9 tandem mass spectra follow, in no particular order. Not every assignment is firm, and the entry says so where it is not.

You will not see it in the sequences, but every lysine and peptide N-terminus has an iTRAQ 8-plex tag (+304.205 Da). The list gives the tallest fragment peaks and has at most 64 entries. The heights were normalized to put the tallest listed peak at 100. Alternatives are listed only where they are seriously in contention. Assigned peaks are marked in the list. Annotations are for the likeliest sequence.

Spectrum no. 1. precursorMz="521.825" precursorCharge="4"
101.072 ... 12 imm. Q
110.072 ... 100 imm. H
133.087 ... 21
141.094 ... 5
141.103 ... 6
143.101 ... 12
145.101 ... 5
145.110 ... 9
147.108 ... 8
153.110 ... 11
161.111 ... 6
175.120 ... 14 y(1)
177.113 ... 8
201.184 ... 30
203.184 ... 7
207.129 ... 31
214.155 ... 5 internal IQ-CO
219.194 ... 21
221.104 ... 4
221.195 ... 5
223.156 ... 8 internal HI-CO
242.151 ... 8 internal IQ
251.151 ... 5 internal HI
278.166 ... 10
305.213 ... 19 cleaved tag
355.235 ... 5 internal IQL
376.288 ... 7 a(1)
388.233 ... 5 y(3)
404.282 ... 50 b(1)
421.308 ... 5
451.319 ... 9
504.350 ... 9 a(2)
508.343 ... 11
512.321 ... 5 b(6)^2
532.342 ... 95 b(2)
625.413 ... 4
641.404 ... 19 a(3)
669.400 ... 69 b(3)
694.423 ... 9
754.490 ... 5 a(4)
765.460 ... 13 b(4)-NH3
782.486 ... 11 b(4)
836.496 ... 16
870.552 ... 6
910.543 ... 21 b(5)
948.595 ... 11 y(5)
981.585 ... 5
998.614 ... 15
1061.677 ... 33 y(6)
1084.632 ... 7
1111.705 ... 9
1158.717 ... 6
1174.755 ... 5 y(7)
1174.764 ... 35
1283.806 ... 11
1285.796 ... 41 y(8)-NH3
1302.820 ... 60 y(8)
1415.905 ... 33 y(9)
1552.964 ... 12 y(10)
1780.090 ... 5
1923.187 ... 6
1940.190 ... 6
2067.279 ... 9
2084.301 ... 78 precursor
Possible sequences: {"VQHIQLLQKNVR": 0.99}
Order taken from the database: Q8-K9, N10-V11

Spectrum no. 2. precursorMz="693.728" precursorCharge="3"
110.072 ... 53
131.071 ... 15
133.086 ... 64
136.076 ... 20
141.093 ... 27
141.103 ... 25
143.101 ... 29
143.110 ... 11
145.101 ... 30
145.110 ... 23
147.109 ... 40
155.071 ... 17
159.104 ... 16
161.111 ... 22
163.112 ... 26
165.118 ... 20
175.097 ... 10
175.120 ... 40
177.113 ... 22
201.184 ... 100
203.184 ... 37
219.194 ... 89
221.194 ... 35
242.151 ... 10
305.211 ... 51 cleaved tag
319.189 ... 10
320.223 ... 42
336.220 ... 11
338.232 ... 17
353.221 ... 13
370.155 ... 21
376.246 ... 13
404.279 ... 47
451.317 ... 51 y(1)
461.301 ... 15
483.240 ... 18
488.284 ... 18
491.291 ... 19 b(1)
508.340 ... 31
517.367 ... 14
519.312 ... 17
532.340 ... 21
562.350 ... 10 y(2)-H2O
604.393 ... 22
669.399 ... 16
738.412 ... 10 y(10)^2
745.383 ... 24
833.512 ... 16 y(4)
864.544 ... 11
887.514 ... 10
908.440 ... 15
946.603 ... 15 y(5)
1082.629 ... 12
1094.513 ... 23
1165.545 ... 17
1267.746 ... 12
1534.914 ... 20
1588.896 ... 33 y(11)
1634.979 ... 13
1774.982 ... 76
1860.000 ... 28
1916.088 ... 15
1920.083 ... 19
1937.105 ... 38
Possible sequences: {"WLQGSQELPREK": 0.90}
Order taken from the database: Q3-E7, P9-E11

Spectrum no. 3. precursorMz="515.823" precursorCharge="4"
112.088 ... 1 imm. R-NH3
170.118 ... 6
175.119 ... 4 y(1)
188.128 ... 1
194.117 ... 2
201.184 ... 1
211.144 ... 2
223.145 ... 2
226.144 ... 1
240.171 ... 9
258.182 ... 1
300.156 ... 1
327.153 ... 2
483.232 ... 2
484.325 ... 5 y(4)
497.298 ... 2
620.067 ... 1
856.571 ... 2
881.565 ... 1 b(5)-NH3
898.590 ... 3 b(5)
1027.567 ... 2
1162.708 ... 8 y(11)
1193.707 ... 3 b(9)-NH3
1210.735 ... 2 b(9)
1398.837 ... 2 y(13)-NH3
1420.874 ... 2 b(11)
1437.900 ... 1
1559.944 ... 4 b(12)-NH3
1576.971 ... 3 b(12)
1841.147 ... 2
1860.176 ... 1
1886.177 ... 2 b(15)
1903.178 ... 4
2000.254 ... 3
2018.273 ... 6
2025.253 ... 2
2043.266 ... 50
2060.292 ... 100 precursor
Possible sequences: {"RIAPRPASGPIRPIVR": 0.90}
Order taken from the database: R1-R5, P6-G9, P10-I11, P13-V15

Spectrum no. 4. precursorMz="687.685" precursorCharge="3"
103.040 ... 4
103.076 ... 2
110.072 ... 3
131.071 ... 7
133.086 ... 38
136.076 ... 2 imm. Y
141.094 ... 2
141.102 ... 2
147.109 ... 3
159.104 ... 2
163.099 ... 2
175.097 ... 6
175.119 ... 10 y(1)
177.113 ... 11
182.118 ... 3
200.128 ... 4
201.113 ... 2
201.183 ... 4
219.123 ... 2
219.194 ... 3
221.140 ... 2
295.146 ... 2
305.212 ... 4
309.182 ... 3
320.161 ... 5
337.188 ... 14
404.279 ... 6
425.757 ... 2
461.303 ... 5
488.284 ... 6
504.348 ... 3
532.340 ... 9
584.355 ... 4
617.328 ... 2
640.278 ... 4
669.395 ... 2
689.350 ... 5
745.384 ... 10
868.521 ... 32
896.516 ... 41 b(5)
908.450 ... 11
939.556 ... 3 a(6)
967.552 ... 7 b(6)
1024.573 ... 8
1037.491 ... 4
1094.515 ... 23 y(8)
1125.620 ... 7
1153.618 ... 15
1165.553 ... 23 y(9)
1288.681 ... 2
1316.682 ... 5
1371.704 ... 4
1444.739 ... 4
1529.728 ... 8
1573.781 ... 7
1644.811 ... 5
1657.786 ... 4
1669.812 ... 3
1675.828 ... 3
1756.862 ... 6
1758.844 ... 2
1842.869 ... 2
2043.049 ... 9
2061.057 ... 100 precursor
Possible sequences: {"YLSDLARDMLM(ox)QER": 0.35, "YLSDLARDM(ox)LMQER": 0.25}
Too few site-determining ions to place the modification firmly.

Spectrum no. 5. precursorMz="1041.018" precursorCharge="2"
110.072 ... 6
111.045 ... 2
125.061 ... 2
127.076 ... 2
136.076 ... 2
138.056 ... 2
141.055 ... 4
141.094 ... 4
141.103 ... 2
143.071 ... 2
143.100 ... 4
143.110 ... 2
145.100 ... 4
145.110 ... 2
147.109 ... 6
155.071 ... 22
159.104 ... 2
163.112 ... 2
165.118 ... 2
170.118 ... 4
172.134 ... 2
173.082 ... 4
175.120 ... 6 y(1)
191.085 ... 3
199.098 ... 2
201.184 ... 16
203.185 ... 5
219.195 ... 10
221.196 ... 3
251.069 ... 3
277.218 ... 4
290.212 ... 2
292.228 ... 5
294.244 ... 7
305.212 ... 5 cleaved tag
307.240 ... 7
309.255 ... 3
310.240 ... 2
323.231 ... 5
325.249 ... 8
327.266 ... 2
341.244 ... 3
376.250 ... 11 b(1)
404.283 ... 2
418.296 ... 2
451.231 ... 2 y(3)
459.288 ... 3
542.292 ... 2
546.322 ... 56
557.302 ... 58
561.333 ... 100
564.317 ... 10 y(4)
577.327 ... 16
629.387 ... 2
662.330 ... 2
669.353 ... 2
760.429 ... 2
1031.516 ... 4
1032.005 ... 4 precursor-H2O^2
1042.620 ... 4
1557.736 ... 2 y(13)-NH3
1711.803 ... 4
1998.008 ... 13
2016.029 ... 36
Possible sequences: {"AMSIM(ox)NSFVTDIFER": 0.80, "AM(ox)SIMNSFVTDIFER": 0.05}
Too few site-determining ions to place the modification firmly.

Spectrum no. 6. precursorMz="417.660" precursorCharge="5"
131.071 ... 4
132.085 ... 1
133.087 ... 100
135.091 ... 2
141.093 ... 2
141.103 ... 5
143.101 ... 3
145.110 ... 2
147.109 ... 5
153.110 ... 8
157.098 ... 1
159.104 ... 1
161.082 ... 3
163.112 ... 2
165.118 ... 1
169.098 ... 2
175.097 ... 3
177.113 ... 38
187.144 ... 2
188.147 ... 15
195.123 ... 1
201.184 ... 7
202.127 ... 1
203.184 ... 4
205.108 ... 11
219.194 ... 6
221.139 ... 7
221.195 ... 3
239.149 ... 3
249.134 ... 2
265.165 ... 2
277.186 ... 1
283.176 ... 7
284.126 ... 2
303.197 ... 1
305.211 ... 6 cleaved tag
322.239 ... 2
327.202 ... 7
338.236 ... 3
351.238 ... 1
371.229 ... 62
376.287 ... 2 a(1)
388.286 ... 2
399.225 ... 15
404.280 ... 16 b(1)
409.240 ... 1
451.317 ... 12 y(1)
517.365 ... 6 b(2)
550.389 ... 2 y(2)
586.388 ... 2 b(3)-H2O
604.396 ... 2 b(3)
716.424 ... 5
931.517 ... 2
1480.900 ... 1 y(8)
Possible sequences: {"VLSPADKTNVK": 0.90}
Order taken from the database: P4-N9

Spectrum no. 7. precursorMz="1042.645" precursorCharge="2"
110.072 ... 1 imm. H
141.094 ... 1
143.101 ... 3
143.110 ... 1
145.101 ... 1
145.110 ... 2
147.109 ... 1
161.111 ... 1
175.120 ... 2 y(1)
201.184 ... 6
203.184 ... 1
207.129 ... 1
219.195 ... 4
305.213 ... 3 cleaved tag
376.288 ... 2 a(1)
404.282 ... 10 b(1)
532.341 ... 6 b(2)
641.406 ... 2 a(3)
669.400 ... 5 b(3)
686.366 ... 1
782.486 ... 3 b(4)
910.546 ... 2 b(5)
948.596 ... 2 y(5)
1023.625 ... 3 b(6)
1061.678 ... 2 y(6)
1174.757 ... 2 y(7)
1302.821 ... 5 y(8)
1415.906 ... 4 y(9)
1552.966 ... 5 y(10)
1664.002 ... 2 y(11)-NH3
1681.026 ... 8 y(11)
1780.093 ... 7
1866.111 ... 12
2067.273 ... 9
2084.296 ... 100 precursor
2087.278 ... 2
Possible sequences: {"VQHIQLLQKNVR": 0.99}
Order taken from the database: Q8-V11

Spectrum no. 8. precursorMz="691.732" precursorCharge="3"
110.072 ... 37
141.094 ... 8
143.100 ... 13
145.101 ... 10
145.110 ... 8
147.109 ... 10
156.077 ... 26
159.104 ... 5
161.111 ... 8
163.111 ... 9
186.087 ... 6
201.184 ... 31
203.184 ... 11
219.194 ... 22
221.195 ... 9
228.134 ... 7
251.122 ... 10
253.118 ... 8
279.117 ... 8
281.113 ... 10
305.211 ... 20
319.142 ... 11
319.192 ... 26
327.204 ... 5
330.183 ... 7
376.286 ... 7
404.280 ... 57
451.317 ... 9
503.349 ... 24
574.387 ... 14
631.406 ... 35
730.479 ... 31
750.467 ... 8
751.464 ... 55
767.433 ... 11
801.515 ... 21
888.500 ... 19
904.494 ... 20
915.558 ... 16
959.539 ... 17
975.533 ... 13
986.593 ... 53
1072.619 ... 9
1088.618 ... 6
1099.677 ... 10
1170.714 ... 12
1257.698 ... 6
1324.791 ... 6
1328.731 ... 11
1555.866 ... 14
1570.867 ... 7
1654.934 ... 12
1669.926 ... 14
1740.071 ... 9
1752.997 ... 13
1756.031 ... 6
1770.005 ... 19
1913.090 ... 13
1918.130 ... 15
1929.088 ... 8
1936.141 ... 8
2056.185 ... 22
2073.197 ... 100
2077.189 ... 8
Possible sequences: no reliable match

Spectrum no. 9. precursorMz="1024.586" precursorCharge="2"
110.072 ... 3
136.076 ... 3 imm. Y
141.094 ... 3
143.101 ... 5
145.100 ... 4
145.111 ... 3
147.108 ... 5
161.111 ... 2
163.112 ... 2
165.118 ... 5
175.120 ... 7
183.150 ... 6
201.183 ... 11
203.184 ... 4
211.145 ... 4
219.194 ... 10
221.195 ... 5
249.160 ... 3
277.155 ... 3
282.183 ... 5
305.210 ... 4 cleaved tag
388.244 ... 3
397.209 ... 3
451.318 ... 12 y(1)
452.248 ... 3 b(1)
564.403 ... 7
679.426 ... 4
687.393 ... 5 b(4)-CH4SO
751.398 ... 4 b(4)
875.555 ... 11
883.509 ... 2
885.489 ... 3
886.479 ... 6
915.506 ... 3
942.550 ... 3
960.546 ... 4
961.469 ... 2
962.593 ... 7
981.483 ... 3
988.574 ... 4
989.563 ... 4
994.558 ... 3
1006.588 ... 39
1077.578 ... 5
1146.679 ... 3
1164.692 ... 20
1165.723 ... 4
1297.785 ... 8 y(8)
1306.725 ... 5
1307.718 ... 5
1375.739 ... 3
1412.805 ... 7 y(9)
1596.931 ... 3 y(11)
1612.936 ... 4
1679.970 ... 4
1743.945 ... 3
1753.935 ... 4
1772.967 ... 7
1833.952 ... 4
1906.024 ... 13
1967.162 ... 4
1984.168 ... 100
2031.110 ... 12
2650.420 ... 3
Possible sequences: {"M(ox)ALDIEIATYRK": 0.70}

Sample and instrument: The sample derives from Homo sapiens. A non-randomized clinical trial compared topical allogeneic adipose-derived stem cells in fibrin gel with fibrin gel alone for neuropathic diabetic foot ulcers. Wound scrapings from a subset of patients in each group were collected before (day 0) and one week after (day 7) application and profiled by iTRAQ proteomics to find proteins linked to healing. Digestion of the proteins employed trypsin. Note that the instrument was Q Exactive. Fragment peaks have been charge-reduced to 1+ wherever their charge could be determined.